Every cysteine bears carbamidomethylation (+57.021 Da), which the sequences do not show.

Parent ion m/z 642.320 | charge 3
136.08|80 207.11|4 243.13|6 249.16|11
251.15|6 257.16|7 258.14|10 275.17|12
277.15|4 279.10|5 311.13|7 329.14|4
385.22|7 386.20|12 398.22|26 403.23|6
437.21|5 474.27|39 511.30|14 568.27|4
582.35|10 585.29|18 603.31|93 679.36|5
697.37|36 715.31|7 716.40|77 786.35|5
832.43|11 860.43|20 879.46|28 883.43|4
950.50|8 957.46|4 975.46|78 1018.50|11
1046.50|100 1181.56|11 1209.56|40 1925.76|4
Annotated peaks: 275.17 -> y2, 403.23 -> y3, 474.27 -> y4, 603.31 -> y5, 716.40 -> y6, 879.46 -> y7, 950.50 -> y8, 398.22 -> b3, 511.30 -> b4, 697.37 -> b6, 860.43 -> b7, 975.46 -> b8, 1046.50 -> b9, 1209.56 -> b10, 257.16 -> y2-18, 258.14 -> y2-17, 385.22 -> y3-18, 386.20 -> y3-17, 679.36 -> b6-18, 957.46 -> b8-18, 832.43 -> a7, 1018.50 -> a9, 1181.56 -> a10, 243.13 -> internal-IE, 249.16 -> internal-YI-28, 251.15 -> internal-LH, 277.15 -> internal-YI, 279.10 -> internal-DY, 437.21 -> internal-HLAD, 136.08 -> immonium Y
Best candidate: FLHLADYDAYIEAQQK [99%]
Monoisotopic mass: 1923.9367 Da; Explained intensity: 92%; Bond coverage: 11 of 15; From protein: Alpha-1,4 glucan phosphorylase (LOC113497652, A0A7E5VXW0); Protein positions: 771-786; Protein's organism: Trichoplusia ni; Order not fixed by the main ion series: F1-H3, A5-D6, Q15-K16

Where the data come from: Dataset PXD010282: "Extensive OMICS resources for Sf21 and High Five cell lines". Species in the dataset: Spodoptera frugiperda and Trichoplusia ni. Conditions of this sample: strain: High Five; material: cells; extract: tryptic peptides, high pH reversed-phase prefractionated; method: MaxQuant Andromeda peak list, HCD FTMS. Protease for the digest: trypsin. Peaks come from MaxQuant's processed lists, in which most multiply charged fragments are given as 1+.